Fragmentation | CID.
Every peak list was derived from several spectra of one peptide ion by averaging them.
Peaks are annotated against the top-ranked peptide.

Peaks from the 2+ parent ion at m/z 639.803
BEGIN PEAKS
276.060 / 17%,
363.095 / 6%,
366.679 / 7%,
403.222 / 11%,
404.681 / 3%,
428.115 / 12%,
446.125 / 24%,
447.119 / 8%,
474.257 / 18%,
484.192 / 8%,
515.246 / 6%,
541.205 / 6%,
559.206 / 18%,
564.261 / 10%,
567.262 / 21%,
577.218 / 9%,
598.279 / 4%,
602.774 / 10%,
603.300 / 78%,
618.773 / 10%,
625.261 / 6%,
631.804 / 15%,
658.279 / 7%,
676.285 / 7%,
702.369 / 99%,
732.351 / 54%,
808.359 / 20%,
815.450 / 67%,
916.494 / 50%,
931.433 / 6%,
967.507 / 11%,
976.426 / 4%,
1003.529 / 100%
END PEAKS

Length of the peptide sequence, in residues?
11 amino acid residues.

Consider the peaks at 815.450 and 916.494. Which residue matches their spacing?
Gap 101.044: threonine (T), residue mass 101.048.

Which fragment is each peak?
ion	m/z
b2	276.060
b3	363.095
y3	403.222
b4-H2O	446.125
y4	474.257
b5-H2O	559.206
b5	577.218
y5	603.300
b6-H2O	658.279
b6	676.285
y6	702.369
y7	815.450
y8	916.494
y9	1003.529

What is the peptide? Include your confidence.
DC[Carbamidomethyl]STLVEAEVR (very high, 99%)

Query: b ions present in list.
b2, b3, b5 and b6.

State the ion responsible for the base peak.
Ion y9 is the peak at m/z 1003.529: the last 9 residues (STLVEAEVR), charge 1+.

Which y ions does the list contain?
y3, y4, y5, y6, y7, y8 and y9.